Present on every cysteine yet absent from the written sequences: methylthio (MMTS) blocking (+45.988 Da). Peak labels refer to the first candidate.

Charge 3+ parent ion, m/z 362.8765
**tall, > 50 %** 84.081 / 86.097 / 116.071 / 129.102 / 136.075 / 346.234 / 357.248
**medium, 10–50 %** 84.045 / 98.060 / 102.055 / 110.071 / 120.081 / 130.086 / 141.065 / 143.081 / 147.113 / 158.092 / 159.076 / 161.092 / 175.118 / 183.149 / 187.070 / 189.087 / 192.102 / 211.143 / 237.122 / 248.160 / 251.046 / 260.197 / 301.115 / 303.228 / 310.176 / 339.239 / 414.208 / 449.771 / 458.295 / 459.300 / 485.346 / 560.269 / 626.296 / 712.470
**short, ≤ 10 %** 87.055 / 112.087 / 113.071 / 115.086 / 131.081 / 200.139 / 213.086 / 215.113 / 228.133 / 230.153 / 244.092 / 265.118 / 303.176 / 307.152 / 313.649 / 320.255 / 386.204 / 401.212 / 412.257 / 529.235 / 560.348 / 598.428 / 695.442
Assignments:
147.11 y1 +K
260.20 y2 +L
357.25 y3 +P
485.35 y4 +K
598.43 y5 +I
712.47 y6 +N
449.77 y8++ +GE
189.09 b2 +ST
129.10 y1-H2O
130.09 y1-NH3
339.24 y3-H2O
695.44 y6-NH3
412.26 y7-H2O++
161.09 a2
301.12 internal GEN
84.05 Imm-E-H2O
84.08 Imm-K-NH3
86.10 Imm-L/I
87.06 Imm-N
102.06 Imm-E
Best candidate: STGENIKPLK
Confidence: 99%
Could also be: n/a
Modified residues: none
Error: -0.4 ppm
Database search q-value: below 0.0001
Protein: Putative glucokinase-2 (EMI2, Q04409)
Location: 150-159
Residues the ladder does not order: S1-T2, G3-E4

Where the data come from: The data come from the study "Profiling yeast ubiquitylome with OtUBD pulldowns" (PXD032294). Derived from Saccharomyces cerevisiae. Experimental condition: material: whole cell lysate, affinity pulldown eluate; medium: YPD; time: mid-exponential phase. Protease used: trypsin. The instrument used was Q Exactive.